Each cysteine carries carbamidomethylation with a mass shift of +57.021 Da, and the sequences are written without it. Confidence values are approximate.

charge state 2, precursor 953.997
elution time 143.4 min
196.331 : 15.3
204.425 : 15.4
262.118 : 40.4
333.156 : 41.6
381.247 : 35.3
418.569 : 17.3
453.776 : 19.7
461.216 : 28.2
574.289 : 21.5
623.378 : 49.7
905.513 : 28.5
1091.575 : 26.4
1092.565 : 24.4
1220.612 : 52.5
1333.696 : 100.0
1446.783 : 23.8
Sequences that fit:
  NFAQIIEADEVLLFER (good, 90%)
Modified residues: none
Theoretical neutral mass: 1905.9836 Da
Bond coverage: 7 of 15
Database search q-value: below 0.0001
Taxon: Homo sapiens
Order taken from the database: N1-F2, A8-D9, E10-R16
Annotation: [(262.12, "b2"), (333.16, "b3"), (461.22, "b4"), (574.29, "b5"), (905.51, "y7"), (1091.58, "y9"), (1220.61, "y10"), (1333.70, "y11"), (1446.78, "y12")]

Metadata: The sample was obtained from Homo sapiens. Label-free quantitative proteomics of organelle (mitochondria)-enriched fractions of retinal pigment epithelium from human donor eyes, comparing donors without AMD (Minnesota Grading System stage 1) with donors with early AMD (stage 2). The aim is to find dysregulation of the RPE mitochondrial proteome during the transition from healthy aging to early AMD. Digestion enzyme: trypsin. The spectra were recorded on Orbitrap Fusion Lumos.